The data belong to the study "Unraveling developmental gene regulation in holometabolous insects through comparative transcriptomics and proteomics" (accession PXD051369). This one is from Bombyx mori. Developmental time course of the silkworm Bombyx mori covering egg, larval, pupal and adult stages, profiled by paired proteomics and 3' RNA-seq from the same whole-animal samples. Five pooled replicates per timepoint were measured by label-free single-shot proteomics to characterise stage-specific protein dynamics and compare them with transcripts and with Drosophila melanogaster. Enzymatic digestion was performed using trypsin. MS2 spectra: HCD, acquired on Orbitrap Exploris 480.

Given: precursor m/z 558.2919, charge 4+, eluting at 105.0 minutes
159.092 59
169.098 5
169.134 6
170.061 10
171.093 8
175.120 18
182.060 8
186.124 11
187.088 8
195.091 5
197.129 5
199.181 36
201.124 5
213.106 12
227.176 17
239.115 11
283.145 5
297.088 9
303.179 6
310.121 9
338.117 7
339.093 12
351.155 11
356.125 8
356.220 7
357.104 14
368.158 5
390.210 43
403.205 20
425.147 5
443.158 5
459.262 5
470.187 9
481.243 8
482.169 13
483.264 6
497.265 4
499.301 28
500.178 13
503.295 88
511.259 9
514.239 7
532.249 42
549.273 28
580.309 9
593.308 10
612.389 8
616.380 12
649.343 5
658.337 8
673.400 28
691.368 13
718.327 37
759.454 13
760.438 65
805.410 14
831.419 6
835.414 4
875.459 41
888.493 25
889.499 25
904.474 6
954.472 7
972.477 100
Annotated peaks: 175.12 y1, 403.21 y3, 532.25 y4, 718.33 y5, 831.42 y6, 875.46 y13^2+, 239.12 b2, 368.16 b3, 481.24 b4, 580.31 b5, 593.31 b9^2+, 514.24 y4-18, 351.16 y5-17^2+, 835.41 b7-18, 511.26 b8-17^2+, 691.37 b11-18^2+, 159.09 imm W
Top hit: HTELVSWK[Carbamidomethyl]FITLWENNR - 0.70
Observed mass: 2229.138 Da